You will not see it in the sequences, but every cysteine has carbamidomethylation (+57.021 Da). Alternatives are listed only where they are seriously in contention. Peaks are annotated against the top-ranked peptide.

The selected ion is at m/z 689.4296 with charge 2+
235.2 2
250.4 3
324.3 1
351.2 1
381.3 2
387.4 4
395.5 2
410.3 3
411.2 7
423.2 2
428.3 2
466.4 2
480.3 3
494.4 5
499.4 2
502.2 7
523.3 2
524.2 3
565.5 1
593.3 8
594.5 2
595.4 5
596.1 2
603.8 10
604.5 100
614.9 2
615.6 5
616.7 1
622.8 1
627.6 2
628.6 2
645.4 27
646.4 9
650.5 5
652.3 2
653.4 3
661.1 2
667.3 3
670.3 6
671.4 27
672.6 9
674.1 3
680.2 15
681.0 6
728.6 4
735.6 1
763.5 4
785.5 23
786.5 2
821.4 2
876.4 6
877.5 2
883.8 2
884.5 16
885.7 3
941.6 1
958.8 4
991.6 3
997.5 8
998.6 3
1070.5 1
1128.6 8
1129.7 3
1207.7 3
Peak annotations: 387.4 (y3), 502.2 (y4), 615.6 (y5), 728.6 (y6), 785.5 (y7), 884.5 (y8), 997.5 (y9), 604.5 (y11++), 381.3 (b4), 494.4 (b5), 593.3 (b6), 650.5 (b7), 763.5 (b8), 991.6 (b10), 1128.6 (b11), 680.2 (parent-H2O++), 594.5 (b6 isotope), 616.7 (y5 isotope), 786.5 (y7 isotope), 885.7 (y8 isotope), 998.6 (y9 isotope), 1129.7 (b11 isotope)
Best match: GIPILVGLLDHPK(+6.02) 99%
Theoretical neutral mass: 1376.8487 Da | Precursor mass error: -2.9 ppm | Matched intensity: 56% | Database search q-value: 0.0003 | Neutral mass: 1376.845 Da

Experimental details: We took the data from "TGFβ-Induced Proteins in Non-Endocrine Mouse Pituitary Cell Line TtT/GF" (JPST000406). The origin of the sample is Mus musculus. Sample details: strain: TtT/GF; material: cultured cells; silac mix: vehicle (light) and TGFβ (heavy); fraction: fraction 16. Proteolysis: trypsin. The mass spectrometer used for acquisition was LTQ Orbitrap. Expect fragment mass errors of up to 0.5 m/z.